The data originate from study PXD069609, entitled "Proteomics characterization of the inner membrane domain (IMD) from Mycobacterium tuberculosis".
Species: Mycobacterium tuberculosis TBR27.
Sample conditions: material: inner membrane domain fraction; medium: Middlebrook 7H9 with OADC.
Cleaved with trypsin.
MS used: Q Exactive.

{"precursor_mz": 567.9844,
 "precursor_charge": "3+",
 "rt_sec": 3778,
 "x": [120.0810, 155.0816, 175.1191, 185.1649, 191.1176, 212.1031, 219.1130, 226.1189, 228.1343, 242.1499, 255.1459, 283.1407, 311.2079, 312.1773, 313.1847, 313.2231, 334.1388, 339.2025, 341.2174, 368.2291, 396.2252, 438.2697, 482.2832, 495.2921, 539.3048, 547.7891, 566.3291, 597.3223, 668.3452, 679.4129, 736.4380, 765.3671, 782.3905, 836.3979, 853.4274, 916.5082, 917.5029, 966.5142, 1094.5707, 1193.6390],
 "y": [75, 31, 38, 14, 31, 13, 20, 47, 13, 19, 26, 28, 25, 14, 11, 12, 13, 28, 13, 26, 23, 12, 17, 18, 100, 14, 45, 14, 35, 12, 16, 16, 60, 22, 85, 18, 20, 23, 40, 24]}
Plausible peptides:
  IGPGAIVGAIANEGGLHR (confident, 99%)
PTMs: none | Error: -0.5 ppm | Bonds covered: 11 of 17 | Measured neutral mass: 1700.931 Da | Residues whose order the peaks leave open: I1-A5, G8-A9, G15-L16
What each peak is: 539.30 y(5); 853.43 y(8); 782.39 y(7); 226.12 internal-PGA; 1094.57 y(11); 175.12 y(1); 668.35 y(6); 155.08 internal-GP; 283.14 internal-GPGA; 339.20 internal-PGAI; 368.23 a(5); 1193.64 y(12); 966.51 y(9); 396.23 b(5); 836.40 y(8)-NH3; 242.15 internal-GAI; 495.29 internal-PGAIVG; 482.28 y(4); 736.44 b(9); 765.37 y(7)-NH3; 547.79 y(11)^2+; 597.32 y(12)^2+; 312.18 y(2); 212.10 internal-GPG; 341.22 internal-GAIV; 228.13 internal-VGA; 438.27 internal-PGAIV; 313.18 internal-GAIA